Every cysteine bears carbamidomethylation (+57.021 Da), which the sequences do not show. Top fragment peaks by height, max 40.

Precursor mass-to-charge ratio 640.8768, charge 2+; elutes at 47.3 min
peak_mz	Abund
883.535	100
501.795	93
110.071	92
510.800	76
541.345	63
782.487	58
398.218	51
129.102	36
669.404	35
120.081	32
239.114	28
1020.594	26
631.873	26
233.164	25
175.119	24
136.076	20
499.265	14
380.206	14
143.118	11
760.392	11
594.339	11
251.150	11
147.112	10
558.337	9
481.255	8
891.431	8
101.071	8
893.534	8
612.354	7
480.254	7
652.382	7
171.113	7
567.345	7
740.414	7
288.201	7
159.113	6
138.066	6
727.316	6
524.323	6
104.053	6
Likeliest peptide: FLHTLQPGVIR
Certainty: very high, 99%
Modified residues: none | Chemical formula: C60H97N17O14 | Calculated mass: 1279.7401 Da | Precursor error: -0.8 ppm | Bonds covered: 8 of 10 | Source protein: Serine protease K12H4.7 (A0A7M7QNF4) | Organism: Nasonia vitripennis | Observed mass: 1279.739 Da
Peaks accounted for: y1 at 175.119, y2 at 288.201, y5 at 541.345, y6 at 669.404, y7 at 782.487, y8 at 883.535, y9 at 1020.594, y9^2 at 510.800, y10^2 at 567.345, b3 at 398.218, b4 at 499.265, b5 at 612.354, b6 at 740.414, y5-NH3 at 524.323, y6-NH3 at 652.382, y9-H2O^2 at 501.795, y10-H2O^2 at 558.337, b3-H2O at 380.206, b4-H2O at 481.255, b5-H2O at 594.339, a2 at 233.164, precursor-H2O^2 at 631.873, internal HT at 239.114, internal LH at 251.150, internal HTLQ at 480.254, imm Q at 101.071, imm H at 110.071, imm F at 120.081

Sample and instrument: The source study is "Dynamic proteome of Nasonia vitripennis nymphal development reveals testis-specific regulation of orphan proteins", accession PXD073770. The sample analysed here came from Nasonia vitripennis. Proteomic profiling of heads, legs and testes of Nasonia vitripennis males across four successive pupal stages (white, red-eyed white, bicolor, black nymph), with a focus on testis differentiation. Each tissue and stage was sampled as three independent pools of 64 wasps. Protein digestion was performed with trypsin. Mass spectrometer: Q Exactive HF.